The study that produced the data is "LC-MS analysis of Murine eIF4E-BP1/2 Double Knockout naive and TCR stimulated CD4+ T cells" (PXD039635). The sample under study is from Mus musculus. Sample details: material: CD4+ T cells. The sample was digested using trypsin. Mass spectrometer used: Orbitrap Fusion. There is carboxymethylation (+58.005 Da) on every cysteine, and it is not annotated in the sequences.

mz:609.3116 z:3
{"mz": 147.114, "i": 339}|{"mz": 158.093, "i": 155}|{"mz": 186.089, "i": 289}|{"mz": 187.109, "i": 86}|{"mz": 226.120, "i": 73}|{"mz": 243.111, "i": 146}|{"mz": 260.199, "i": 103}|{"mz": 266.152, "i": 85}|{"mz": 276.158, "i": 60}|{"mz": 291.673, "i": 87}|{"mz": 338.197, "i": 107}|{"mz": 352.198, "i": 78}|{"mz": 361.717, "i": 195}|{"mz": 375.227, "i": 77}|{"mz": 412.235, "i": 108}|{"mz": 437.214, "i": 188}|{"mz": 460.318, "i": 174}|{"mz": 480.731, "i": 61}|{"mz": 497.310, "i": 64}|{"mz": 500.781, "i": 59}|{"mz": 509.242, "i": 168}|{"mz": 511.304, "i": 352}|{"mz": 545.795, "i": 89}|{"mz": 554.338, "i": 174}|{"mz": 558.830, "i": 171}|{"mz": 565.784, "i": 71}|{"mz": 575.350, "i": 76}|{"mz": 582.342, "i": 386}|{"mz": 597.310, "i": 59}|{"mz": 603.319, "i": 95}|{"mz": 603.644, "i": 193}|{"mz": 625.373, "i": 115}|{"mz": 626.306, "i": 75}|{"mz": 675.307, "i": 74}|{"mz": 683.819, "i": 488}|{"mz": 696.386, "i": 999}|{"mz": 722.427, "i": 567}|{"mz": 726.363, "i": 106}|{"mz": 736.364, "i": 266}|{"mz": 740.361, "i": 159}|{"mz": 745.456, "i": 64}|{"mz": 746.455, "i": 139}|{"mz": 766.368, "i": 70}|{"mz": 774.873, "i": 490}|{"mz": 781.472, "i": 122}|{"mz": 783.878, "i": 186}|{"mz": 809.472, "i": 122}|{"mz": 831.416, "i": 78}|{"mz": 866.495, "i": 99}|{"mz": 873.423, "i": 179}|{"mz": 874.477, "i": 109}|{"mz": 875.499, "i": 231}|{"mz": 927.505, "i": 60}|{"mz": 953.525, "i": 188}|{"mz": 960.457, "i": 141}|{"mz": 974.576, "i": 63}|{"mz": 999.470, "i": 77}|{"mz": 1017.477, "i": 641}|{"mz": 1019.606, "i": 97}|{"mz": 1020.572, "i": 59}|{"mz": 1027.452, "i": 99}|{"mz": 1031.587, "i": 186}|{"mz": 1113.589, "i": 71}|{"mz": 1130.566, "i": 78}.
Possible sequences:
#1 RAPSVANIGSHCDLSLK	almost certain, 99%
Theoretical neutral mass: 1824.9152 Da
Mass error: -1.2 ppm
Intensity explained: 69%
Bond coverage: 13 of 16
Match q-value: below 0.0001
Species: Mus musculus
Observed mass: 1824.913 Da
Stretches of unproven order: R1-S4
Annotation: 147.11 (y1+); 158.09 (internal-AN-CO); 186.09 (internal-AN); 187.11 (internal-SV); 260.20 (y2+); 291.67 (b6++); 412.24 (b4+); 437.21 (y7++); 460.32 (y4+); 480.73 (y8++); 509.24 (y9++); 511.30 (b5+); 545.80 (b11++); 565.78 (y10++); 575.35 (y5+); 582.34 (b6+); 603.32 (precursor-H2O+++); 603.64 (precursor-NH3+++); 626.31 (b12++); 675.31 (b13-NH3++); 683.82 (b13++); 696.39 (b7+); 736.36 (y6+); 740.36 (b14++); 774.87 (b15-H2O++); 781.47 (a8+); 783.88 (b15++); 809.47 (b8+); 831.42 (b16-H2O++); 866.50 (b9+); 873.42 (y7+); 953.53 (b10+); 960.46 (y8+); 999.47 (y9-H2O+); 1017.48 (y9+); 1130.57 (y10+)